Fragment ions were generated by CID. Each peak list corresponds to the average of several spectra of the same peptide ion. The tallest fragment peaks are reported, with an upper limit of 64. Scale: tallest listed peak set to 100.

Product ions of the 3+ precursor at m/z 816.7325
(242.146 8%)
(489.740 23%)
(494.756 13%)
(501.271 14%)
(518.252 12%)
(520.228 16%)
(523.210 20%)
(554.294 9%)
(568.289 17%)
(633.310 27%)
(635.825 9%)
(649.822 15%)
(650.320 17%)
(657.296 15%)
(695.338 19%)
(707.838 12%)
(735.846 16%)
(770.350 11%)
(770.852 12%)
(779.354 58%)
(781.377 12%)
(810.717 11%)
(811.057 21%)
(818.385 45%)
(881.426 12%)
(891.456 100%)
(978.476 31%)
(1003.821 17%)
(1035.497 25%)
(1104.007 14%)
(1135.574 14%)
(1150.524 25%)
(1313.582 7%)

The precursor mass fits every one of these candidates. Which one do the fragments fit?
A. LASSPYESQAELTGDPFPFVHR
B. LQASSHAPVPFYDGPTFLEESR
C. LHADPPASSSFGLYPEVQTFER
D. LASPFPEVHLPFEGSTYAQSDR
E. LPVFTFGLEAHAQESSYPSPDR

LQASSHAPVPFYDGPTFLEESR, option B. Series b and y, matched ions: 1 for A, 20 for B, 1 for C, 3 for D and 0 for E.

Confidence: 99%
Explained peaks: y4 (520.228); y5 (633.310); y7 (881.426); y8 (978.476); y8 2+ (489.740); y9 (1035.497); y9 2+ (518.252); y10 (1150.524); y11 (1313.582); y11 2+ (657.296); y13 2+ (779.354); y20 2+ (1104.007); b2 (242.146); b7 (695.338); b9 (891.456); b10 2+ (494.756); b11 (1135.574); b11 2+ (568.289); b12 2+ (649.822); b14 2+ (735.846); y13-H2O 2+ (770.350); p-H2O 3+ (810.717); PFYD internal (523.210); b12 2+ isotope (650.320); y13-H2O 2+ isotope (770.852); p-H2O 3+ isotope (811.057)